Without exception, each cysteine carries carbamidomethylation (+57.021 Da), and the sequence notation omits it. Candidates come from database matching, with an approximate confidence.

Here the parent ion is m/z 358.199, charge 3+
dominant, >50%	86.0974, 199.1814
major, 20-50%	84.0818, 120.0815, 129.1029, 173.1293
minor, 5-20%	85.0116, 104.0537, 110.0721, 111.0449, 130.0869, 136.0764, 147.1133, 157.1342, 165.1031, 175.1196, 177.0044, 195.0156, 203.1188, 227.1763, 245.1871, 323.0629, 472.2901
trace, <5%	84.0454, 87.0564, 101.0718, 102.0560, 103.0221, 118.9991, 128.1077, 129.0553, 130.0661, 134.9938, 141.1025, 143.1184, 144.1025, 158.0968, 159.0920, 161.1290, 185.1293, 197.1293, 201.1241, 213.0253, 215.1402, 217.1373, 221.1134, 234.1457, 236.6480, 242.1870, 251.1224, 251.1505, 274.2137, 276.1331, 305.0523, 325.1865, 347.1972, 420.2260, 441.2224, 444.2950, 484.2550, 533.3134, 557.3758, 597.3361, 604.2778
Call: LIELYHER (40%); alternatively SIFQLHAEK (5%); alternatively something else (55%)
The evidence is split between these peptides.
Precursor neutral mass: 1071.575 Da
Fragment matches for the leading candidate: imm. E-H2O (84.0454), imm. L/I (86.0974), imm. E (102.0560), imm. H (110.0721), imm. Y (136.0764), y1 (175.1196), a2 (199.1814), y3++ (221.1134), b2 (227.1763), y3 (441.2224)

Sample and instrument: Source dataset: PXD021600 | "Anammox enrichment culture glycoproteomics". Species listed for the study: Candidatus Kuenenia stuttgartensis and Candidatus Brocadia sapporoensis. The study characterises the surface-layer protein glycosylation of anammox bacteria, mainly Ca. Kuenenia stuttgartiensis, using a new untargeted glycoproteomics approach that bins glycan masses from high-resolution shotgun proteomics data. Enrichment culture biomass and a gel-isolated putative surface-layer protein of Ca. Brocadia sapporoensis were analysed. Recorded for this sample: material: enrichment culture biomass. The protein sample was treated with trypsin for digestion. For these measurements the instrument was Q Exactive and fragmentation was done by HCD.